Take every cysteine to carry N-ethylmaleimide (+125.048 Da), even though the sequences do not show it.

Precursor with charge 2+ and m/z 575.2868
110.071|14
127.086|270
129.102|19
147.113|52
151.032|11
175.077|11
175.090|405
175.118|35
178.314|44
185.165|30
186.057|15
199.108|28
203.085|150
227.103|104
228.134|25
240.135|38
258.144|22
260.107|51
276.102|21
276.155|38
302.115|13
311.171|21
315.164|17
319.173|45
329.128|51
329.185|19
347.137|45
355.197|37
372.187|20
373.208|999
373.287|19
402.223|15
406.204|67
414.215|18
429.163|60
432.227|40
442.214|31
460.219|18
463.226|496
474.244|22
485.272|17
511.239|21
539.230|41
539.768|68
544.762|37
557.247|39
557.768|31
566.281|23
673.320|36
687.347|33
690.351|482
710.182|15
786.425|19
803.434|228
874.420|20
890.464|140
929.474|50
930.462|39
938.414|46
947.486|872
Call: AMGSLNLGSGSR [near certain]
Modified residues: none; Error: -1.5 ppm; Backbone bonds with an ion: 9 of 11; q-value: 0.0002; Protein match: BRO domain-containing protein 1 (FGENESH: predicted gene_11.201, A0A0K3CJJ8); Position in protein: 780-791; Taxon: Rhodotorula toruloides; Neutral mass: 1148.559 Da; Stretches of unproven order: N6-L7, G10-S11
Peak identities: 175.090 -> a2, 175.118 -> y1, 203.085 -> b2, 228.134 -> internal LN, 240.135 -> internal GSL-H2O, 258.144 -> internal GSL, 260.107 -> b3, 276.102 -> internal MGS, 315.164 -> internal SLN, 319.173 -> y3, 329.128 -> b4-H2O, 347.137 -> b4, 372.187 -> internal GSLN, 402.223 -> y8++, 406.204 -> y4, 432.227 -> a5, 442.214 -> b5-H2O, 460.219 -> b5, 463.226 -> y5, 474.244 -> y10++, 539.768 -> y11++, 557.247 -> b6-NH3, 566.281 -> precursor-H2O++, 673.320 -> y7-NH3, 687.347 -> b7, 690.351 -> y7, 803.434 -> y8, 890.464 -> y9, 929.474 -> y10-H2O, 930.462 -> y10-NH3, 947.486 -> y10

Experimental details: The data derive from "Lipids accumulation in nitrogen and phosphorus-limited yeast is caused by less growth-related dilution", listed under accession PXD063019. The study's record names Yarrowia lipolytica and Rhodotorula toruloides. Recorded for this sample: strain: IFO0880; material: cells; method: label-free data-dependent acquisition, Orbitrap Fusion Lumos. For digestion, trypsin was used. Acquired with HCD fragmentation.